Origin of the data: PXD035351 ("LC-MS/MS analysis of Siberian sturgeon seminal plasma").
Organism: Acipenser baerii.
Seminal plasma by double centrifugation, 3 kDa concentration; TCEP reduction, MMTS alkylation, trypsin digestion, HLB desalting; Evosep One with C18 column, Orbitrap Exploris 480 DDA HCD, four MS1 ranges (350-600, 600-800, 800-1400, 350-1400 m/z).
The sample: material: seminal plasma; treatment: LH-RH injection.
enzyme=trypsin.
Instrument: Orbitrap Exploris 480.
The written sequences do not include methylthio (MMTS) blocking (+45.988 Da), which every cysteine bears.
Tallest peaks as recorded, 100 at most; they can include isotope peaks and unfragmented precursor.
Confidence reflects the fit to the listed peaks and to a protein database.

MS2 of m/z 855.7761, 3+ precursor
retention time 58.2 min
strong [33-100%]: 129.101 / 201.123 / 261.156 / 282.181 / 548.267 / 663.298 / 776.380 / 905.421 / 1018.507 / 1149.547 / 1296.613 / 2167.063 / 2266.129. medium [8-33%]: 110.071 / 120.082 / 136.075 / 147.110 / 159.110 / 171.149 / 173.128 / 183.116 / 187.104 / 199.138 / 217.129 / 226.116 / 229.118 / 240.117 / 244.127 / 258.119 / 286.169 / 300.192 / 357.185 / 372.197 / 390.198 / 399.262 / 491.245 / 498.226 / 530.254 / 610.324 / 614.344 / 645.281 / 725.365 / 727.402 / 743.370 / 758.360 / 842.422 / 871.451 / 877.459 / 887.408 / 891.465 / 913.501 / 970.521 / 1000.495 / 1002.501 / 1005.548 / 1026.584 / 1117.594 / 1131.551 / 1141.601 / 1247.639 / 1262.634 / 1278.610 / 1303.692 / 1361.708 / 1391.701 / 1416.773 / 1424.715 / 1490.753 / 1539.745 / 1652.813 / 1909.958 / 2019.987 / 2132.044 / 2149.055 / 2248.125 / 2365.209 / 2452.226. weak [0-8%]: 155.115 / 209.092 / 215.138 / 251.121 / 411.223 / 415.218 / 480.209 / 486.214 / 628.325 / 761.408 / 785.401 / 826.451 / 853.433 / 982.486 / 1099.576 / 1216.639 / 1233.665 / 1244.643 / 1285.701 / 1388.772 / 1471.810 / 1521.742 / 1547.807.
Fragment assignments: y(1) +K (147.110) | y(2) +N (261.156) | y(3) +E (390.198) | y(4) +T (491.245) | y(5) +G (548.267) | y(6) +D (663.298) | y(7) +L (776.380) | y(8) +E (905.421) | y(9) +L (1018.507) | y(10) +M (1149.547) | y(11) +F (1296.613) | y(12) +K (1424.715) | y(13) +D (1539.745) | y(14) +I (1652.813) | y(16) +EK (1909.958) | y(18) +EQ (2167.063) | y(19) +V (2266.129) | y(20) +V (2365.209) | y(21) +S (2452.226) | b(2) +LS (201.123) | b(3) +V (300.192) | b(4) +V (399.262) | b(7) +EQE (785.401) | b(8) +K (913.501) | b(9) +I (1026.584) | b(10) +D (1141.601) | b(12) +KF (1416.773) | b(13) +M (1547.807) | y(1)-H2O (129.101) | y(2)-NH3 (244.127) | y(5)-H2O (530.254) | y(6)-H2O (645.281) | y(8)-H2O (887.408) | y(9)-H2O (1000.495) | y(11)-H2O (1278.610) | y(18)-H2O (2149.055) | y(19)-H2O (2248.125) | b(3)-H2O (282.181) | a(2) (173.128) | a(12) (1388.772) | int. VE (229.118) | int. SVVE (415.218) | imm. F (120.082)
Best hit: LSVVEQEKIDKFMLELDGTENK - 99%
PTMs: none
Matched intensity: 66%
Residues the ladder does not order: E5-Q6